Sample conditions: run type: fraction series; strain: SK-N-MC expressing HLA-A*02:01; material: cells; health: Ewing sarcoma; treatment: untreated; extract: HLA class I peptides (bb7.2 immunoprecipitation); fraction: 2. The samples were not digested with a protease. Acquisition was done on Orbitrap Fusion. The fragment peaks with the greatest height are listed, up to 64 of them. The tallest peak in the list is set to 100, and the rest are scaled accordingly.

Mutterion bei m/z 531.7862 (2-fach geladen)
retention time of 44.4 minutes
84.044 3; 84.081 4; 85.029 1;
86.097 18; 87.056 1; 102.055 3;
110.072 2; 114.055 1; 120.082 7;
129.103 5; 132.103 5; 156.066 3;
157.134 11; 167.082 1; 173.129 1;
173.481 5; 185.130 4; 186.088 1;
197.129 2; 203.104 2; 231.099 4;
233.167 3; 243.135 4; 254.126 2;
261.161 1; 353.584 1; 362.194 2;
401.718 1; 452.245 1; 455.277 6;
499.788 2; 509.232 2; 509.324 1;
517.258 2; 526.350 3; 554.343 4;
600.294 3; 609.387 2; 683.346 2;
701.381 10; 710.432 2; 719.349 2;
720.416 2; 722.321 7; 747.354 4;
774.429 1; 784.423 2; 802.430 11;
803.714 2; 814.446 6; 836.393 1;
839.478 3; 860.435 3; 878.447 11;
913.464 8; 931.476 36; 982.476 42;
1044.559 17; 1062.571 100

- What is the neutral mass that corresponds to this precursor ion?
  Using (m/z − 1.00728) × 2, the mass is 1061.558 Da.

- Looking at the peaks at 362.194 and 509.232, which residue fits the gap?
  Observed 147.038, residue mass 147.035, matched to methionine (M) with oxidation.

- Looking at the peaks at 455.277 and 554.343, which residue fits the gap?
  The match is valine (V): gap 99.066, residue mass 99.068.

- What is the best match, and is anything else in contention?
  ALNRVM[Oxidation]TEL, probability 99%

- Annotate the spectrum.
  1062.57: parent
931.48: b8
86.10: L/I immonium
157.13: a2
878.45: y7
802.43: b7
701.38: b6
913.46: b8-H2O
455.28: b4
814.45: y7-CH4SO
132.10: y1
554.34: b5
185.13: b2
243.14: y2-H2O
84.04: E-H2O immonium
526.35: a5
102.06: E immonium
860.44: y7-H2O
362.19: y3
784.42: b7-H2O
517.26: internal NRVM[Oxidation]
509.23: y4
499.79: parent-CH4SO++
87.06: N immonium
401.72: b7++

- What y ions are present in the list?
  y1, y3, y4 and y7.

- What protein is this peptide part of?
  Small vasohibin-binding protein (SVBP, Q8N300), residues 41 to 49.